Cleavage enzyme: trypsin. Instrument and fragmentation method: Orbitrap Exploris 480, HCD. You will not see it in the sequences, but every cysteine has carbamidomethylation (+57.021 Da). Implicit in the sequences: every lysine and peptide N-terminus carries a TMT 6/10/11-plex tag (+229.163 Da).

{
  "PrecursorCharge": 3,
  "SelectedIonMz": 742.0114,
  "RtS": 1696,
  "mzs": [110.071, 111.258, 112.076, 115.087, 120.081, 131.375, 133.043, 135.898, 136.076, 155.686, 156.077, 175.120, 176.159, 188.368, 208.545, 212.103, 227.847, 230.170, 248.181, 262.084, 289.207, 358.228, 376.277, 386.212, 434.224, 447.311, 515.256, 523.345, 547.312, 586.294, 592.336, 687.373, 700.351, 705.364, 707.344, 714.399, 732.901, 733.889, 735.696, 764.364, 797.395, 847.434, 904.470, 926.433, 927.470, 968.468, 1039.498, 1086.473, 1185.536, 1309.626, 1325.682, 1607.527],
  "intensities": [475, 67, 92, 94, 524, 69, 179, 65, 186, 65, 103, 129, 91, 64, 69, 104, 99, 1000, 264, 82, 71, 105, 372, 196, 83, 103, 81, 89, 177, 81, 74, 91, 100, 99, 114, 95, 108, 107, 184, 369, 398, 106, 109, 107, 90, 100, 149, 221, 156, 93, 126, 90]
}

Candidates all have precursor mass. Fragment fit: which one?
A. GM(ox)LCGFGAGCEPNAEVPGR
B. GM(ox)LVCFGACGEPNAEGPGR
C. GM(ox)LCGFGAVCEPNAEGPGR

Select C (GM(ox)LCGFGAVCEPNAEGPGR).

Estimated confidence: 0.99
Peaks accounted for:
| m/z | ion |
|---|---|
| 120.08 | Imm-F |
| 133.04 | Imm-C(cam) |
| 175.12 | y1 |
| 212.10 | int. GPG |
| 230.17 | whole tag |
| 386.21 | y4 |
| 434.22 | b2 |
| 515.26 | y5 |
| 547.31 | b3 |
| 586.29 | y6 |
| 700.35 | y7 |
| 707.34 | b4 |
| 764.36 | b5 |
| 797.40 | y8 |
| 847.43 | b6-CH4SO |
| 926.43 | y9 |
| 968.47 | b7 |
| 1039.50 | b8 |
| 1086.47 | y10 |
| 1185.54 | y11 |